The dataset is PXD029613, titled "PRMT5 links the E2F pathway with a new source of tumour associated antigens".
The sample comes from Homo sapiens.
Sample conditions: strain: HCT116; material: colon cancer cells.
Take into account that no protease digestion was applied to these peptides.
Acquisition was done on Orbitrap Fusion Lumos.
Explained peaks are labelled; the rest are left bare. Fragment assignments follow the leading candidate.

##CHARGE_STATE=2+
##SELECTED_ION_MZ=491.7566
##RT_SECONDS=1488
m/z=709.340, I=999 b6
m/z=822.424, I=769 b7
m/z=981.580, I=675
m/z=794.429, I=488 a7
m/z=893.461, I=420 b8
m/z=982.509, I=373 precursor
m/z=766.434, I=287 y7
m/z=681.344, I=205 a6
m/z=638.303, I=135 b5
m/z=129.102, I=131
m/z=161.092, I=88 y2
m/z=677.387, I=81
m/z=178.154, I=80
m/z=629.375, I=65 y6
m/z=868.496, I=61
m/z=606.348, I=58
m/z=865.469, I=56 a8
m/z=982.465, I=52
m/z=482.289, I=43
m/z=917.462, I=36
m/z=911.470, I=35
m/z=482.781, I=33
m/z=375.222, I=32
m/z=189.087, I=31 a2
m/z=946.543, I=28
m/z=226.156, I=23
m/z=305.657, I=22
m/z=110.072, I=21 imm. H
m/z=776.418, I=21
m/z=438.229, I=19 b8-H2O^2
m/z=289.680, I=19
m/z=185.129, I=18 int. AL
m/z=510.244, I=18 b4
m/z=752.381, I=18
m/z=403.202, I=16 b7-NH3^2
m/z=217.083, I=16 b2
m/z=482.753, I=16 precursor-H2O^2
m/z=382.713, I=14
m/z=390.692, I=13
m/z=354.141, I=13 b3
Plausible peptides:
1. SEHRQALAA	99%
Modifications: none | Chemical formula: C40H67N15O14 | Theoretical neutral mass: 981.4992 Da | Intensity explained: 73% | Bonds covered: 7 of 8 | Source protein: OTU domain-containing protein 1 (OTUD1, Q5VV17) | Species: Homo sapiens | Neutral mass: 981.499 Da